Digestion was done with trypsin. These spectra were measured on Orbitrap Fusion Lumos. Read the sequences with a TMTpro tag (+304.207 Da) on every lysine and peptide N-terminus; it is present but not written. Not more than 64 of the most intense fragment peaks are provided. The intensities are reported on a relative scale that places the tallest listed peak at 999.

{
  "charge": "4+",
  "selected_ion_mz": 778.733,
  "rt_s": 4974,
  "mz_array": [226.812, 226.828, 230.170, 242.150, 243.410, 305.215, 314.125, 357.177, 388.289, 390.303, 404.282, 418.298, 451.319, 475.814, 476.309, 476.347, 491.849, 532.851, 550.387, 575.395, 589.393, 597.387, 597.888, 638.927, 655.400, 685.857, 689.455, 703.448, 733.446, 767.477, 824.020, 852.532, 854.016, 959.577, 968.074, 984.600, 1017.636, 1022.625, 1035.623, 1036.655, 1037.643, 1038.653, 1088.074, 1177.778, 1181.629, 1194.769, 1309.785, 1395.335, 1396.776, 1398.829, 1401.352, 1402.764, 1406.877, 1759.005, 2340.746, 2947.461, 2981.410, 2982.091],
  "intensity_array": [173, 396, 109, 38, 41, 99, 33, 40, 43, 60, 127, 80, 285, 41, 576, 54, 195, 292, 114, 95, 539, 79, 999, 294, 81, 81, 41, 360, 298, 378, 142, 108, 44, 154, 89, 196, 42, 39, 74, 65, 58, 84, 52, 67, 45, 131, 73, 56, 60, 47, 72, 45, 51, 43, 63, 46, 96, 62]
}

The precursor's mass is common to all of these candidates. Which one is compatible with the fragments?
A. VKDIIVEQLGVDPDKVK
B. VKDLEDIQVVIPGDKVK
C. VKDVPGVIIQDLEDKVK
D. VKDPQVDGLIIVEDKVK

A = VKDIIVEQLGVDPDKVK.

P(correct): 99%
Marked peaks:
ion	m/z
y1	451.32
y2	550.39
y3²⁺	491.85
y5	1194.77
y5²⁺	597.89
y6	1309.79
y6²⁺	655.40
y8²⁺	733.45
y10²⁺	854.02
y12²⁺	968.07
b1	404.28
b3²⁺	476.31
b4²⁺	532.85
b5	1177.78
b5²⁺	589.39
b6²⁺	638.93
b7²⁺	703.45
b8²⁺	767.48
b9²⁺	824.02
b10²⁺	852.53
b12²⁺	959.58
int(QL)	242.15
int(VEQ)	357.18
intact tag	305.22